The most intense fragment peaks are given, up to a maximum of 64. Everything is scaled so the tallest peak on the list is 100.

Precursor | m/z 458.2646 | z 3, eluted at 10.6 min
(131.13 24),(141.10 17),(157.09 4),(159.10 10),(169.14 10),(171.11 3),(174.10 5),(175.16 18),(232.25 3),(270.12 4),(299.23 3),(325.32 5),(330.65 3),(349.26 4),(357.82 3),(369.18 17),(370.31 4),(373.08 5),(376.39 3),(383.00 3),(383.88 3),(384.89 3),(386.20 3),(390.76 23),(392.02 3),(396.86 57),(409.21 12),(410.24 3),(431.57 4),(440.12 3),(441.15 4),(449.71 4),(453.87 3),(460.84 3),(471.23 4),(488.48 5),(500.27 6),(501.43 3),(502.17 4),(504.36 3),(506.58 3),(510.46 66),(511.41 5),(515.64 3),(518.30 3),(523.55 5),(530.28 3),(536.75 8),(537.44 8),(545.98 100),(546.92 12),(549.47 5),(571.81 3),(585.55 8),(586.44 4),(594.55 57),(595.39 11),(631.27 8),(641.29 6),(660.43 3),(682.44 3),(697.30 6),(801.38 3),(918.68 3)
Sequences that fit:
- KGNPDFVELLLK	tentative
Annotation: 357.82: y6 2+, 537.44: y9 2+, 594.55: y10 2+, 169.14: b2-NH3, 369.18: a4

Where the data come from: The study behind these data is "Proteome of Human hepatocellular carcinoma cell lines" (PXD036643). This sample is of Homo sapiens origin. The sample: run type: fraction series; strain: HCCLM3; material: cultured cells; health: hepatocellular carcinoma; medium: DMEM with 10% fetal bovine serum; extract: whole-cell lysate tryptic peptides, high-pH reversed-phase fractionated; fraction: 5. Protein cleavage by trypsin. Note that the data were acquired on Q Exactive HF with HCD fragmentation. MS2 resolution: low (0.5 m/z tolerance).